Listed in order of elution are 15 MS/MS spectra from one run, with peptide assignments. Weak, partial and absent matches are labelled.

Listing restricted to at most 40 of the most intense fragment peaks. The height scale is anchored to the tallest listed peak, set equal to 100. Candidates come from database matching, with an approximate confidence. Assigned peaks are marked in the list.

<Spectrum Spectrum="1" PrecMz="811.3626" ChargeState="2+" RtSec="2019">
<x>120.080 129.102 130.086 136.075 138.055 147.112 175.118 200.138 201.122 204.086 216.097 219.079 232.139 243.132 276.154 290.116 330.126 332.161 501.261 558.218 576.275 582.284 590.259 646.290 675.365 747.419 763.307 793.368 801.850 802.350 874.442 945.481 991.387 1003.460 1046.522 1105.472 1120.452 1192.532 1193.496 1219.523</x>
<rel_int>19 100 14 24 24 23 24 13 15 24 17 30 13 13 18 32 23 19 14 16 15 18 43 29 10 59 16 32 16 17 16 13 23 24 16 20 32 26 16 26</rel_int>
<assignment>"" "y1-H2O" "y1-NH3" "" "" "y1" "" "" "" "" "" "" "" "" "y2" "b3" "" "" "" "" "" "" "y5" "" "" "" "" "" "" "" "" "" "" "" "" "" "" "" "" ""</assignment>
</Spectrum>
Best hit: TGMIVEGGDGN(+0.98)PGC(+57.02)EK
Est. probability: 30%
Alternative assignments: TGMIVEGGDGNPGC(+57.02)EK at M+1, 25%
Either deamidation, or the instrument picked a heavier isotope.
Observed mass: 1620.711 Da

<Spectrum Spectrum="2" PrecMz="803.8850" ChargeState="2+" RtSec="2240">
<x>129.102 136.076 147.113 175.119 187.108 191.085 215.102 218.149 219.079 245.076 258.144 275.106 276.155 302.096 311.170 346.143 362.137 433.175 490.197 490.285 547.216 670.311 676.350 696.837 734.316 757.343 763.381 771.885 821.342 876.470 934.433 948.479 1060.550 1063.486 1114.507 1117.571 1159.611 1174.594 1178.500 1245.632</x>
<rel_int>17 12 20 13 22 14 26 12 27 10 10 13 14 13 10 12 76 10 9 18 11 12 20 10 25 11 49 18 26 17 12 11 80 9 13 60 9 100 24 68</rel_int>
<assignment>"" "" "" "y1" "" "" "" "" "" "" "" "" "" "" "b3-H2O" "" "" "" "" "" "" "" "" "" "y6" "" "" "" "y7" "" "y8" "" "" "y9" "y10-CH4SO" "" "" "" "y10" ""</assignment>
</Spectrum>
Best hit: ISQVDELSPEM(+15.99)GER at M+1
Est. probability: 85%
PTMs: oxidation on M11
Observed mass: 1605.755 Da (M+1 peak)
Stretches of unproven order: I1-V4, P9-E13

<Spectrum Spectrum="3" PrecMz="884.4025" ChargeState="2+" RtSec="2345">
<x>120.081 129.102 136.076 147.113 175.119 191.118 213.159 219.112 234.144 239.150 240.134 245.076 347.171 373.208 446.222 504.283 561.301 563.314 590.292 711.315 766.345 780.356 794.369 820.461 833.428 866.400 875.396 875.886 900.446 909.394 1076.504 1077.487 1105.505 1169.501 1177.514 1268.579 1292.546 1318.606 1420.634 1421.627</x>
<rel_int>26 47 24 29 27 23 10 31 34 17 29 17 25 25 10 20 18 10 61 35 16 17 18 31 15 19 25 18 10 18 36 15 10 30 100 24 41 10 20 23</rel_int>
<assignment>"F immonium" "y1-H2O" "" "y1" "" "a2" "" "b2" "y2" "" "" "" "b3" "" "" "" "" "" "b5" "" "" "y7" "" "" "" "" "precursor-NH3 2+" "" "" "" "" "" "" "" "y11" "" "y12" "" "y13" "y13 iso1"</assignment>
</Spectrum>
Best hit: AFQKDPNADC(+57.02)SAEVSK at M+1
Est. probability: 90%
PTMs: carbamidomethylation on C10
Observed mass: 1766.790 Da (M+1 peak)
Stretches of unproven order: A1-F2, P6-D9, C10-V14

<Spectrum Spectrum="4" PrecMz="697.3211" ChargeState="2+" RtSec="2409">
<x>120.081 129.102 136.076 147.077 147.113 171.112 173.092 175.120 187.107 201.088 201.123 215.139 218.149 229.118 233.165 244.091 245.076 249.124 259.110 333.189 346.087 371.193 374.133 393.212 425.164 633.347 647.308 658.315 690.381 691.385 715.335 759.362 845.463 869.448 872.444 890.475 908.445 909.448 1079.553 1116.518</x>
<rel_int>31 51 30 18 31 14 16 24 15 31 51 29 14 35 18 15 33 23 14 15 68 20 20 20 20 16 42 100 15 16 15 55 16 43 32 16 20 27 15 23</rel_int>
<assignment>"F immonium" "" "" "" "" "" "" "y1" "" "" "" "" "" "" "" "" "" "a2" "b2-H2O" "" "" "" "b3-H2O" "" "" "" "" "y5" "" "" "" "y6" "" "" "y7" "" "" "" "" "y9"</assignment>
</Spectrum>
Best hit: EFDELTPEEQR at M+1
Est. probability: 99%
PTMs: none
Observed mass: 1392.628 Da (M+1 peak)
Stretches of unproven order: E1-F2, D3-E4, P7-Q10

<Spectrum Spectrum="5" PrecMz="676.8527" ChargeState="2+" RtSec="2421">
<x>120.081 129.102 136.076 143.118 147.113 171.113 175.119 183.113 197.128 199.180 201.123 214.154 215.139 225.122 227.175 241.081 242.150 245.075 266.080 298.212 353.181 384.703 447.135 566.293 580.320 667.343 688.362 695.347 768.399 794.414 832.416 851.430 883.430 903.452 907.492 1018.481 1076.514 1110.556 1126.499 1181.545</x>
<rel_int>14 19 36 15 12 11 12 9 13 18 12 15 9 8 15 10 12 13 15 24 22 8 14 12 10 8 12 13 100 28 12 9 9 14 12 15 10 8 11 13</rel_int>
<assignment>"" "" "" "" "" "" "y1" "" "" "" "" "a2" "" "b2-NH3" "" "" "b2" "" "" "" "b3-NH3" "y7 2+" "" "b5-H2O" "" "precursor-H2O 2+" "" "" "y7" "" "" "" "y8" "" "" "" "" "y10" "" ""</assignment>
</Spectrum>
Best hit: QIQVDPPDVQGR at M+1
Est. probability: 80%
Observed mass: 1351.691 Da (M+1 peak)

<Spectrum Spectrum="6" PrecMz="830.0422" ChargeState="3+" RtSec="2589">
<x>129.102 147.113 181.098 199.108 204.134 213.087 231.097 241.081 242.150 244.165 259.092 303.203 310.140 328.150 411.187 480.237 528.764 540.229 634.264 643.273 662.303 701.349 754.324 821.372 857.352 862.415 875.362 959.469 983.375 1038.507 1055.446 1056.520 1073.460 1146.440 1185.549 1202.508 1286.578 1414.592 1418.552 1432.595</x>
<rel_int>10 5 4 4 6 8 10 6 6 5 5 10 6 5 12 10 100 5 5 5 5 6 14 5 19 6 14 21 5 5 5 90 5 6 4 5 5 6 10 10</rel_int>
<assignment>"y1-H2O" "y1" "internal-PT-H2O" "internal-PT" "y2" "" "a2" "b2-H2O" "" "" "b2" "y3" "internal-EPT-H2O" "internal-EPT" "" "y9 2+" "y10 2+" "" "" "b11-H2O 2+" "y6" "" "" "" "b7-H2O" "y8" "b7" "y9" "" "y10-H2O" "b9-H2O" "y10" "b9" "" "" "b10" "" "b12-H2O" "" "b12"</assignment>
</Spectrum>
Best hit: EEEKTEEPTETEPPTVDEDVGK
Est. probability: 99%
PTMs: none
Observed mass: 2487.105 Da
Stretches of unproven order: E3-E7, P8-T9, T11-E12, T15-V16, D17-D19

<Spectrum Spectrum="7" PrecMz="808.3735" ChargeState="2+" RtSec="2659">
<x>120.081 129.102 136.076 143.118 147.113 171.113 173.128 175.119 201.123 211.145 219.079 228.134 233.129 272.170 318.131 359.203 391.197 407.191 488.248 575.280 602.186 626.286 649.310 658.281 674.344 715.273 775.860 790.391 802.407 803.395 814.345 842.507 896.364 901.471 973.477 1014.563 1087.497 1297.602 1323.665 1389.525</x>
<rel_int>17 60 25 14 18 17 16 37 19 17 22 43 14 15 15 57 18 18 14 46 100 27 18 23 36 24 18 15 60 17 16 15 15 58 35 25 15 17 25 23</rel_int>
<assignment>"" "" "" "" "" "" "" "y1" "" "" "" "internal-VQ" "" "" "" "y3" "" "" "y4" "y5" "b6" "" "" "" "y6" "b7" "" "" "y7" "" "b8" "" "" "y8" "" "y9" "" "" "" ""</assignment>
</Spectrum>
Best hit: C(+39.99)GSANELVQVSEPSR
Est. probability: 70%
Observed mass: 1614.732 Da

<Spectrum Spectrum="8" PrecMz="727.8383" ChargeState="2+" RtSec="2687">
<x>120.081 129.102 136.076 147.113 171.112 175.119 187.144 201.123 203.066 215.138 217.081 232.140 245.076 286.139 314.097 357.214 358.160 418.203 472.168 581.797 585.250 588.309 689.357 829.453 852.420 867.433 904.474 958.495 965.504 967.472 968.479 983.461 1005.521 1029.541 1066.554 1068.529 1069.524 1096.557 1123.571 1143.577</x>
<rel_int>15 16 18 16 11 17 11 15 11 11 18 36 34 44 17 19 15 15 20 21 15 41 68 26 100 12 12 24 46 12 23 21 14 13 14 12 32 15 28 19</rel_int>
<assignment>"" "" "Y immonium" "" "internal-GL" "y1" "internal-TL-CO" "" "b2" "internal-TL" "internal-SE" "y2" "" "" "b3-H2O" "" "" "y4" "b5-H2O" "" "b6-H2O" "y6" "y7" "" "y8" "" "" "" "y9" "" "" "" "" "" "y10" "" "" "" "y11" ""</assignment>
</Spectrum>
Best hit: DSEGTLYTGLADGR
Est. probability: 99%
PTMs: none
Observed mass: 1453.662 Da
Stretches of unproven order: D1-S2, G9-L10, A11-D12

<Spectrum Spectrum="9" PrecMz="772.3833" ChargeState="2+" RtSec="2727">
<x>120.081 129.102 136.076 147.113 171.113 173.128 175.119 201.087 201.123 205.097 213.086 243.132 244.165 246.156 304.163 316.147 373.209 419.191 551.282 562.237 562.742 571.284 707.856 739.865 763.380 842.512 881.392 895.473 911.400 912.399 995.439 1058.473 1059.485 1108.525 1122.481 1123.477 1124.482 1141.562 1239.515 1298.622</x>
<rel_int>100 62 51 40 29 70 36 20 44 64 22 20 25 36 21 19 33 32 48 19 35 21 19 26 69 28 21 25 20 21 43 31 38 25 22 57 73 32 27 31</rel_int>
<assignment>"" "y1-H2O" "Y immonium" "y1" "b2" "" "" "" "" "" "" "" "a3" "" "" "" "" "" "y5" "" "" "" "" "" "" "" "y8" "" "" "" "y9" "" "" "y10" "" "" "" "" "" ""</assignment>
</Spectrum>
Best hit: IGTYLNTNDPYGSK at M+1
Est. probability: 90%
PTMs: none
Observed mass: 1542.752 Da (M+1 peak)
Stretches of unproven order: I1-G2, T3-Y4, T7-D9, P10-S13

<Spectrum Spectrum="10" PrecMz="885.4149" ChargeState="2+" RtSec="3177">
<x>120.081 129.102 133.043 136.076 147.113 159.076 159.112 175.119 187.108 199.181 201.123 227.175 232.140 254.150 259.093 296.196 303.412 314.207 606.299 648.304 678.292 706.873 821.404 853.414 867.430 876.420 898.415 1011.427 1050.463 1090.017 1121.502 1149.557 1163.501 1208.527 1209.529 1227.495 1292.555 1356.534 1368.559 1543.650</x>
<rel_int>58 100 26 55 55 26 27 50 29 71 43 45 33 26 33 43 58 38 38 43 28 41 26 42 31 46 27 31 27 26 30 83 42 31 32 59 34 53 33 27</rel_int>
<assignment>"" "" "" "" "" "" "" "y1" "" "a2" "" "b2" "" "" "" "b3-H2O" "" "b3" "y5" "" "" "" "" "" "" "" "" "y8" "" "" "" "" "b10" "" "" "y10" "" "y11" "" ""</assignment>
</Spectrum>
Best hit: LLSVESEEM(+15.99)EGTWSR at M+1
Est. probability: 99%
PTMs: oxidation on M9
Observed mass: 1768.815 Da (M+1 peak)
Stretches of unproven order: S6-E7, E8-E10, G11-S14

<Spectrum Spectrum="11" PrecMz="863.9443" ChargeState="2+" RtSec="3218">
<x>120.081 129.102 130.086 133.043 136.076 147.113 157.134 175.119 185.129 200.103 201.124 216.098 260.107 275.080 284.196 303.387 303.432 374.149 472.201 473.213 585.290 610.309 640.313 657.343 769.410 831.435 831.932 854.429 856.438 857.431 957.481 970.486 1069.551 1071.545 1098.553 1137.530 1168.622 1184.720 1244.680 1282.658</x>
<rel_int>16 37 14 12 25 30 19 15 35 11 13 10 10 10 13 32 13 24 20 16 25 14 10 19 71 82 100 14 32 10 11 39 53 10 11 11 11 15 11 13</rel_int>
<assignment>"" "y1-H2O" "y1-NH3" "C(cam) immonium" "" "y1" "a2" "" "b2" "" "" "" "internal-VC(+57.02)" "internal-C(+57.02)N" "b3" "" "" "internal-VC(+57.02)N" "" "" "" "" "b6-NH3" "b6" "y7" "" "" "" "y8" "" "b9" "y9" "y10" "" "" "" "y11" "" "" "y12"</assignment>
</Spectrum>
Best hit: AIVC(+57.02)NVVNSPPDEAIK at M+1
Est. probability: 99%
PTMs: carbamidomethylation on C4
Observed mass: 1725.874 Da (M+1 peak)
Stretches of unproven order: A1-I2, P10-I15

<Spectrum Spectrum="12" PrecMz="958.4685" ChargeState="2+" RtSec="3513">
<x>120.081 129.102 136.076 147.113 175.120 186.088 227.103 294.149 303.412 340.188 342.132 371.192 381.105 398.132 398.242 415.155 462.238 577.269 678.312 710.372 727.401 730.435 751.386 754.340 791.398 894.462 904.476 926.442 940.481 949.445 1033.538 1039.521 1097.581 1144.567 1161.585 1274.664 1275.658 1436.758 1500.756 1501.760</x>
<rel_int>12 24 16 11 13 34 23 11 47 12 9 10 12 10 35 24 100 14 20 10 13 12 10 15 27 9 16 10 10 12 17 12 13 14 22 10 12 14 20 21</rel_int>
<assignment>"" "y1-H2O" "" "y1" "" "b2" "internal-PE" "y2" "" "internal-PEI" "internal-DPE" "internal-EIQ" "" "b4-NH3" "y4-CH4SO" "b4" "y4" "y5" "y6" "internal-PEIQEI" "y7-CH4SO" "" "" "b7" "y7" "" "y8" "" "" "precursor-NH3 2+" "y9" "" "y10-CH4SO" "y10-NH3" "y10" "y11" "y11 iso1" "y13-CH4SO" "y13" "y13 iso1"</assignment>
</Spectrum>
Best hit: ANNDPEIQEILTDPAM(+15.99)K at M+1
Est. probability: 99%
PTMs: oxidation on M16
Observed mass: 1914.922 Da (M+1 peak)
Stretches of unproven order: A1-N2, N3-D4, P5-E6, P14-A15

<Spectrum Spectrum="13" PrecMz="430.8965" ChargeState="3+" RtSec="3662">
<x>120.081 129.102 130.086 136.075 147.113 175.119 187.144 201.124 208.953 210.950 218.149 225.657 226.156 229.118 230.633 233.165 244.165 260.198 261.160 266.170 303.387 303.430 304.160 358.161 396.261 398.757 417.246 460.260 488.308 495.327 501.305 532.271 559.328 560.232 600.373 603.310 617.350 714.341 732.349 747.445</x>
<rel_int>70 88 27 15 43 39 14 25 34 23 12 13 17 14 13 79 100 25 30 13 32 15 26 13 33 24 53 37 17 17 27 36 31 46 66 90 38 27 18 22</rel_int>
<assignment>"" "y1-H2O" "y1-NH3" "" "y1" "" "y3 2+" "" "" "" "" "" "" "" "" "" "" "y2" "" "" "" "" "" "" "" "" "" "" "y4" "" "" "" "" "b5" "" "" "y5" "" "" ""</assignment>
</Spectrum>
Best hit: KDNSDIEDIIK at M+1
Est. probability: 90%
PTMs: none
Observed mass: 1289.668 Da (M+1 peak)
Stretches of unproven order: K1-D5

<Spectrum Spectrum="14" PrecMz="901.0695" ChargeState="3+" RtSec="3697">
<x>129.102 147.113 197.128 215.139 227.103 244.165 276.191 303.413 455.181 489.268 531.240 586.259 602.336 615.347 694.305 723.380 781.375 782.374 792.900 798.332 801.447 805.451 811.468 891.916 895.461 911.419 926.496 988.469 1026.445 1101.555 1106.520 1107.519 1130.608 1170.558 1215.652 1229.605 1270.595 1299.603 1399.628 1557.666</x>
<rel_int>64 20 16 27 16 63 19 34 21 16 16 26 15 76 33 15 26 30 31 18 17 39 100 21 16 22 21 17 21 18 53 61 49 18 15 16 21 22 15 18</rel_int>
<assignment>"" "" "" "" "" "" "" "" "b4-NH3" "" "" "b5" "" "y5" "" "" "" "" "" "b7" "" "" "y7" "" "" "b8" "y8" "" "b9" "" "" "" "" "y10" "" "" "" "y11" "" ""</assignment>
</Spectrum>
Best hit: ERADNPDLDM(+15.99)EVEDEDPVPEITR at M+1
Est. probability: 90%
PTMs: oxidation on M10
Observed mass: 2700.187 Da (M+1 peak)
Stretches of unproven order: E1-N5, P6-D7, M10-V12, D14-E15, P17-V18, P19-R23

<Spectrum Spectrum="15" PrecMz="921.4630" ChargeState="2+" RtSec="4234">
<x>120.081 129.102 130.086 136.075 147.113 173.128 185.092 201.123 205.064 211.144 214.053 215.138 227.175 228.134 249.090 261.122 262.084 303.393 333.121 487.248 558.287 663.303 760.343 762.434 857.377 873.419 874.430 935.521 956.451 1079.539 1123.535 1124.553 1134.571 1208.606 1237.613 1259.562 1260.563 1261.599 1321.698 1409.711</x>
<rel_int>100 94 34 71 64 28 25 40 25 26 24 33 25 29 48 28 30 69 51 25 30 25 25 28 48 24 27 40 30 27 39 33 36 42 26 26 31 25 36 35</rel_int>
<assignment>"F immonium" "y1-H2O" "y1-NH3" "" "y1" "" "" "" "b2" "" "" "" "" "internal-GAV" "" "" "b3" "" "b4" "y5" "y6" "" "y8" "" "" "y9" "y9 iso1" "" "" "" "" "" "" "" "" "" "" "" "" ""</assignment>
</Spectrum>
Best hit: M(+15.99)GGAVFQFIISDAGPEGK at M+2
Est. probability: 80%
Observed mass: 1840.911 Da (M+2 peak)

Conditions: The digesting enzyme was trypsin. Fragmentation technique: HCD.